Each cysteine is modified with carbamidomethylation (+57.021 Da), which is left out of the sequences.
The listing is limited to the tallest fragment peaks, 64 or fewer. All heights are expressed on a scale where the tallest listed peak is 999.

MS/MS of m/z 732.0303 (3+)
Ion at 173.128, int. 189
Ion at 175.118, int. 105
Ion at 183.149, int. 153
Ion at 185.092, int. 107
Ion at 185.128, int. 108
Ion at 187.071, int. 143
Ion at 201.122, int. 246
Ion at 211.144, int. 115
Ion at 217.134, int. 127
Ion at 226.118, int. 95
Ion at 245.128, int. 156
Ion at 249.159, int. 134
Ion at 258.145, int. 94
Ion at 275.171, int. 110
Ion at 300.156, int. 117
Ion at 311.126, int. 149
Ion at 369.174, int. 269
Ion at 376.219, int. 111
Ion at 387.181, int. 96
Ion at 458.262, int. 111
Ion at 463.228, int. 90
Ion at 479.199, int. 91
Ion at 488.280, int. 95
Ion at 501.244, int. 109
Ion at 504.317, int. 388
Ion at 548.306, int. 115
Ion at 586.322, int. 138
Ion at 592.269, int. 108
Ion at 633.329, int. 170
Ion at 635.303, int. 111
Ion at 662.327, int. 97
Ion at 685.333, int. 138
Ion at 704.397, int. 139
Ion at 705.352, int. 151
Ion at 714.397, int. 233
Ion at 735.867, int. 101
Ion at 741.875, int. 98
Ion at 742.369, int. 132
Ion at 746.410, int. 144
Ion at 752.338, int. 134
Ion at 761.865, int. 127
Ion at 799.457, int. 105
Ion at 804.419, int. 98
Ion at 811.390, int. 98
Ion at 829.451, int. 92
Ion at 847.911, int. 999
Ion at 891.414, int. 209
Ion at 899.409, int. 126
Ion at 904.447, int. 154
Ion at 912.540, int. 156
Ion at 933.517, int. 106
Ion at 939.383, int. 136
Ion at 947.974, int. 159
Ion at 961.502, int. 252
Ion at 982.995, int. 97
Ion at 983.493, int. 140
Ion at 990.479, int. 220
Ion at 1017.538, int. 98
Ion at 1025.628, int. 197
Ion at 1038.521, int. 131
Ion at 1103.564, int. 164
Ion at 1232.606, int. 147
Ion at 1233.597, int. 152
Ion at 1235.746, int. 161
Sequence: ADLSIPDLHEIVTEELEDR
Estimated confidence: firm
Lower-ranked matches: none
Mods: none
Theoretical neutral mass: 2193.0801 Da
Share of listed intensity explained: 34%
Backbone bonds with an ion: 11 of 18
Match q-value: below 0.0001
Order not shown by the fragments: A1-D2, P6-D7, T13-D18
Marked peaks:
* 175.118 = y1
* 187.071 = b2
* 300.156 = b3
* 369.174 = b4-18
* 387.181 = b4
* 463.228 = PDLH internal
* 592.269 = PDLHE internal
* 685.333 = y11(2+)
* 705.352 = PDLHEI internal
* 741.875 = y12(2+)
* 847.911 = y14(2+)
* 891.414 = y7
* 904.447 = y15(2+)
* 947.974 = y16(2+)
* 990.479 = y8
* 1103.564 = y9
* 1232.606 = y10

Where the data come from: Sample origin: Cricetulus griseus. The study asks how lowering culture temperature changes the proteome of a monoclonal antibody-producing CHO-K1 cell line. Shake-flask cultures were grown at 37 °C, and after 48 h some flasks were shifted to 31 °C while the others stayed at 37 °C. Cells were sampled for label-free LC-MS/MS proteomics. The sample: strain: CHO-K1 (monoclonal antibody producing); material: cells; medium: SFM-II; treatment: temperature shift to 31 °C. Proteolytic enzyme: trypsin. Spectra were recorded on Orbitrap Eclipse using HCD fragmentation.